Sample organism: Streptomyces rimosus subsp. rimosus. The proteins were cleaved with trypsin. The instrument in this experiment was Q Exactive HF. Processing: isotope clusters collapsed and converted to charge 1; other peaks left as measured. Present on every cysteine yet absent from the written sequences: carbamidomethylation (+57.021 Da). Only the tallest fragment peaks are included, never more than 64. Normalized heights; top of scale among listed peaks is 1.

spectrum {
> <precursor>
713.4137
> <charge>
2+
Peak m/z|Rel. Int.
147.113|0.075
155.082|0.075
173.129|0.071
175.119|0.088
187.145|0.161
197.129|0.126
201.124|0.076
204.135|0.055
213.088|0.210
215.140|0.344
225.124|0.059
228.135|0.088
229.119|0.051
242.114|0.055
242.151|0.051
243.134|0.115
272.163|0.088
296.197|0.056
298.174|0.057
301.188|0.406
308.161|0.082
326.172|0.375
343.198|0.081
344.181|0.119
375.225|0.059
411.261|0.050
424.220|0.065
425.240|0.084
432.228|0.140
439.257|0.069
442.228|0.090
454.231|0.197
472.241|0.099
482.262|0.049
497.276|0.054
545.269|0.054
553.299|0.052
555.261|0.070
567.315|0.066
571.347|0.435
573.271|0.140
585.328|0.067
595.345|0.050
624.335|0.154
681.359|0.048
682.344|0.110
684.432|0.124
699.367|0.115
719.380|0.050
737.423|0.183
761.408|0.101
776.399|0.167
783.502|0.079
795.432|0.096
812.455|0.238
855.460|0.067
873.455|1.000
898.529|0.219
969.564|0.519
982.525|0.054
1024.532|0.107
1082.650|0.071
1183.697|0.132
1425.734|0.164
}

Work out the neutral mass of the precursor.
Using (m/z − 1.00728) × 2, the mass is 1424.813 Da.

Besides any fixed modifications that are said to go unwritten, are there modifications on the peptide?
No modification to report.

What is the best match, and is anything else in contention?
EITIADVLPVVEK, 0.99

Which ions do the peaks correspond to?
y9+ = 969.564 | y5+ = 571.347 | b3-H2O+ = 326.172 | a2+ = 215.140 | y8+ = 898.529 | y11+ = 1183.697 | y6+ = 684.432 | b3+ = 344.181 | b2+ = 243.134 | int DVLP = 425.240 | y7+ = 783.502 | y1+ = 147.113 | y10+ = 1082.650 | b4-H2O+ = 439.257 | b2-H2O+ = 225.124 | y3+ = 375.225 | int PVV = 296.197

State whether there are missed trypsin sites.
Missed sites: 0.

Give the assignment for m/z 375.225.
That peak, m/z 375.225, is y3+: the last 3 residues (VEK), charge 1+.